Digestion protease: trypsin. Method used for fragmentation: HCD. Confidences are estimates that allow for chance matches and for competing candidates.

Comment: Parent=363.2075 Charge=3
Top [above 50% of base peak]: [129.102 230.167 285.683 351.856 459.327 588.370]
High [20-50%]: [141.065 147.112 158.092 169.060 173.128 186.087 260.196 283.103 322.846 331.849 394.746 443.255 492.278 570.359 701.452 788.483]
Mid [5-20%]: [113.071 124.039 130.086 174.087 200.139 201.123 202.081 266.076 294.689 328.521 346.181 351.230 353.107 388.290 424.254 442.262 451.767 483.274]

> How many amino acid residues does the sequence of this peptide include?
10 residues long.

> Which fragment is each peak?
- 129.102: y1-H2O
- 130.086: y1-NH3
- 147.112: y1
- 158.092: a2
- 169.060: b2-NH3
- 173.128: int. SL-CO
- 174.087: int. NS-CO
- 186.087: b2
- 200.139: int. AK
- 201.123: int. SL
- 202.081: int. NS
- 230.167: y4++
- 260.196: y2
- 283.103: b3-NH3
- 285.683: y5-H2O++
- 294.689: y5++
- 351.230: y6++
- 388.290: y3
- 394.746: y7++
- 442.262: int. LEAK
- 443.255: y8-NH3++
- 451.767: y8++
- 459.327: y4
- 570.359: y5-H2O
- 588.370: y5
- 701.452: y6
- 788.483: y7

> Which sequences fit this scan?
NANSLEAKLK
Confidence: firm

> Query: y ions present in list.
y1, y2, y3, y4, y5, y6, y7 and y8.

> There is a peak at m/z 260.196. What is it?
The m/z 260.196 peak is y2, meaning the last 2 residues (LK), charge 1+.

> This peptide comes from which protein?
Matrilysin (MMP7, P09237), residues 51 to 60.